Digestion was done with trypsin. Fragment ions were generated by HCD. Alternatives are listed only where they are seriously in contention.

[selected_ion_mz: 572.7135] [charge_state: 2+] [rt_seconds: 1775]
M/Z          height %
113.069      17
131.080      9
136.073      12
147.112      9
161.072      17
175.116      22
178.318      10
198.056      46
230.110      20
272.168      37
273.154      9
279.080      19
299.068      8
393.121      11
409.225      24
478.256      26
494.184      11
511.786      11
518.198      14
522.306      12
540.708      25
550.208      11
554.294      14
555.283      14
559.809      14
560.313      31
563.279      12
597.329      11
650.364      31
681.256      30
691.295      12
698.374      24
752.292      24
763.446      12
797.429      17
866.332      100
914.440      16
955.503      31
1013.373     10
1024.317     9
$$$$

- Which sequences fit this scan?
  MM(+15.99)NAYC(+125.05)DR, probability 0.85; or M(+15.99)MNAYC(+125.05)DR, probability 0.10

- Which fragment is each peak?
  866.332 y6
681.256 y4
540.708 parent-64(2+)
752.292 y5
175.116 y1
279.080 b2
518.198 y3
136.073 immonium Y
393.121 b3
1013.373 y7

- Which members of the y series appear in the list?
  y1, y3, y4, y5, y6 and y7.

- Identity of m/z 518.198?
  m/z 518.198 corresponds to y3, i.e. the last 3 residues (CDR), charge 1+.

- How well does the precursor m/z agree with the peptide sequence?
  The calculated m/z is 572.7146, so the error is -2.0 ppm.